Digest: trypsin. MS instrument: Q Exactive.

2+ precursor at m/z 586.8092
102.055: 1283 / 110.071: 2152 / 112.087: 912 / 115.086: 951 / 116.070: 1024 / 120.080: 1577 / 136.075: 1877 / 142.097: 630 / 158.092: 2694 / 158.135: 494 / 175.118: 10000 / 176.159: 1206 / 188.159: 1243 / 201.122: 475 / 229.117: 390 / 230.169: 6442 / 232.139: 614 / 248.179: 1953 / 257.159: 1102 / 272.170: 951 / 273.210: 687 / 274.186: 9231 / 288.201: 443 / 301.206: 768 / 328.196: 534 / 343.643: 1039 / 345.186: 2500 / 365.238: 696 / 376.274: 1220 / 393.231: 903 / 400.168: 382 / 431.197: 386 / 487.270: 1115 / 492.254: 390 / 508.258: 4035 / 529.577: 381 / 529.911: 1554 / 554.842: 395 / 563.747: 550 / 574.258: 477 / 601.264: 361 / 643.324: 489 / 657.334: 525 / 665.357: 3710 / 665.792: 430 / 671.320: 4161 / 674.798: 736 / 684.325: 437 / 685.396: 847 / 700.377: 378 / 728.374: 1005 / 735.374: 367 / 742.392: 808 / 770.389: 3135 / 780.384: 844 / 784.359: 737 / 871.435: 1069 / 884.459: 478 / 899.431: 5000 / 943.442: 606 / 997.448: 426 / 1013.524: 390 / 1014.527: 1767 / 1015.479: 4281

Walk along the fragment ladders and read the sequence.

Charge 2+ and m/z 586.8092 put the neutral mass of the precursor at 1171.604 Da.

Reading from the C-terminal end, the y series starts at water plus a proton (19.018):
y1 175.118: +156.100 = R
y2 274.186: +99.068 = V
y(n) 665.357: +391.171 = residues left unassigned
y(n) 780.384: +115.027 = D
Whole peptide (MH+) minus the last y ion: 392.23 = Y with the terminal +229.16

Reading from the N-terminal end, the b series starts at a proton (1.007):
b1 393.231: +392.224 = Y with the terminal +229.16
b2 508.258: +115.027 = D
b3 671.320: +163.062 = Y
b4 770.389: +99.069 = V
b5 899.431: +129.042 = E
Step from the final b ion to the whole peptide (MH+ - H2O): 255.17 = perhaps R + V (order unknown)

With a calculated mass of 1171.608 Da, [+229.1629]-YDYVEVR is the matched peptide.

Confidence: 0.98
Ions assigned:
102.055	Imm-E
112.087	Imm-R-NH3
136.075	Imm-Y
158.092	y_1-NH3
175.118	y_1
201.122	int VE-CO
229.117	int VE
230.169	intact tag
257.159	y_2-NH3
274.186	y_2
365.238	a_1
393.231	b_1
508.258	b_2
643.324	a_3
665.357	y_5
671.320	b_3
742.392	a_4
770.389	b_4
780.384	y_6
871.435	a_5
899.431	b_5